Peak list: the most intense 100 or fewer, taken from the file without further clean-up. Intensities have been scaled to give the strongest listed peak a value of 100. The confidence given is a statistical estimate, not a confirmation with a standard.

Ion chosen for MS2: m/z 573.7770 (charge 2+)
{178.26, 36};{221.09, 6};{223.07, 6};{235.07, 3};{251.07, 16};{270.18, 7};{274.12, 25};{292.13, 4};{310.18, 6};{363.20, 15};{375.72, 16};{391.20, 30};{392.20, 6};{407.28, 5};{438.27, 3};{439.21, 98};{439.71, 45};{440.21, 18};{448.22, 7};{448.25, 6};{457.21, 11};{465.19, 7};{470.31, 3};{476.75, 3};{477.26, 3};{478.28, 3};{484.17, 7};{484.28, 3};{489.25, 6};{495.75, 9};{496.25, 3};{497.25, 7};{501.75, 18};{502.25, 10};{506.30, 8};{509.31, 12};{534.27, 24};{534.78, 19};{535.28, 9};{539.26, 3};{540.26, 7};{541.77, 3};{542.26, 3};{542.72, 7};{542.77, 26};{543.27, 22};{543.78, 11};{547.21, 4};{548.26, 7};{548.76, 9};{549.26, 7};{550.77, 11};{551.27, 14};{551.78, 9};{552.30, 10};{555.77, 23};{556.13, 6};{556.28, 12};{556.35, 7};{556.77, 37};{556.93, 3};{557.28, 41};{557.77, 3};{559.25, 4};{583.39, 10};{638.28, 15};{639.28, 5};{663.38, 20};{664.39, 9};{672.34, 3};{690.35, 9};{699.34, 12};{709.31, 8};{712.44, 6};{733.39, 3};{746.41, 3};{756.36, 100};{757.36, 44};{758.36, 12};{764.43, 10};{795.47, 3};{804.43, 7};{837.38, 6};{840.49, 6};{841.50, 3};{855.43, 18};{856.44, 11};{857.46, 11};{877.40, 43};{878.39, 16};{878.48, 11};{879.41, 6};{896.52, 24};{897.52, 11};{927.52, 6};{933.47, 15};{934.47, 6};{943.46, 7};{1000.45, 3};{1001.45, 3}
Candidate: GSFVGELM(+15.99)YK
Conf.: 99%
Modifications: oxidation on M8; Calculated monoisotopic mass: 1145.5427 Da; Intensity explained: 27%; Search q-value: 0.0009; Protein's organism: Homo sapiens; Neutral mass: 1145.539 Da; Order not fixed by the main ion series: G1-S2, E6-L7
Peaks accounted for: 310.18 y2, 457.21 y3, 699.34 y5, 756.36 y6, 855.43 y7, 501.75 y8++, 292.13 b3, 391.20 b4, 448.22 b5, 690.35 b7, 837.38 b8, 1000.45 b9, 506.30 y4-CH4SO, 274.12 b3-H2O, 559.25 b6-H2O, 672.34 b7-H2O, 363.20 a4, 392.20 b4 M+1, 502.25 y8++ M+1, 757.36 y6 M+1, 758.36 y6 M+2, 1001.45 b9 M+1

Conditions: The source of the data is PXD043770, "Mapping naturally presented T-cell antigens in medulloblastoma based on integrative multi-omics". The analysed material came from Homo sapiens. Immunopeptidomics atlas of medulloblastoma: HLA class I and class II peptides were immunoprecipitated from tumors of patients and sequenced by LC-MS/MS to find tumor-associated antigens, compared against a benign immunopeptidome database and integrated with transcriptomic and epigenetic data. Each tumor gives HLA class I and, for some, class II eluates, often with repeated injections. Sample conditions: material: brain tumor tissue; clinical group: medulloblastoma; extract: HLA class I immunoprecipitation (W6/32). No protease was added before measurement. Fragmentation was carried out by CID, with Orbitrap Fusion Lumos as the instrument.